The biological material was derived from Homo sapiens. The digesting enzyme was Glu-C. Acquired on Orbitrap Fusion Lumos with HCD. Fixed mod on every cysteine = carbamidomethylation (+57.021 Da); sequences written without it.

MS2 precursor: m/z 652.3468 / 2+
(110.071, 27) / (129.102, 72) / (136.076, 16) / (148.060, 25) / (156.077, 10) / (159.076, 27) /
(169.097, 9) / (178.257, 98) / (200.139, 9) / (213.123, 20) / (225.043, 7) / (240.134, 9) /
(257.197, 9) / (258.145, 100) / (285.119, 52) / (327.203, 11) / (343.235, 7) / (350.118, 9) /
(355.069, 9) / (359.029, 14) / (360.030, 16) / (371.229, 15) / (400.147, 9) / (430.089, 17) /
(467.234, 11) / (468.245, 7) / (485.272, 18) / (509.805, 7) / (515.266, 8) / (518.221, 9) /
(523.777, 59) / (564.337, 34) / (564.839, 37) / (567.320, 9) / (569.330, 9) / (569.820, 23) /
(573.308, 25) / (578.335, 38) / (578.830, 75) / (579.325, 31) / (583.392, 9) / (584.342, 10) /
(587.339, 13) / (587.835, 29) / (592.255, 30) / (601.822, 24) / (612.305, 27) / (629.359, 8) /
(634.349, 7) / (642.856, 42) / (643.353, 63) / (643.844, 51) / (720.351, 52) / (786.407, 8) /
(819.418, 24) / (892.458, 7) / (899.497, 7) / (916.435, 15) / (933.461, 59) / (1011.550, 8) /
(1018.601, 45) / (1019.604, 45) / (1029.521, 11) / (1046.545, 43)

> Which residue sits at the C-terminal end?
Glutamate, written E.

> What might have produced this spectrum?
TGVLNVKKNSDE
Confidence: 99%

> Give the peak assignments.
b3 = 258.145; y8 = 933.461; y9 2+ = 523.777; y6 = 720.351; y9 = 1046.545; y5 = 592.255; b2 = 159.076; y1 = 148.060; y10 2+ = 573.308; y7 = 819.418; y11 2+ = 601.822; b11-H2O 2+ = 569.820; b5 = 485.272; b4 = 371.229; y8-NH3 = 916.435; y9-NH3 = 1029.521; internal VLN = 327.203; y8 2+ = 467.234; b6 = 584.342; y3 = 350.118; b3-H2O = 240.134; internal KK = 257.197; b6-NH3 = 567.320; y9-NH3 2+ = 515.266; a4 = 343.235; b5-NH3 = 468.245

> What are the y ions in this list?
y1, y3, y5, y6, y7, y8, y9, y10 and y11.

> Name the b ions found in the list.
b2, b3, b4, b5 and b6.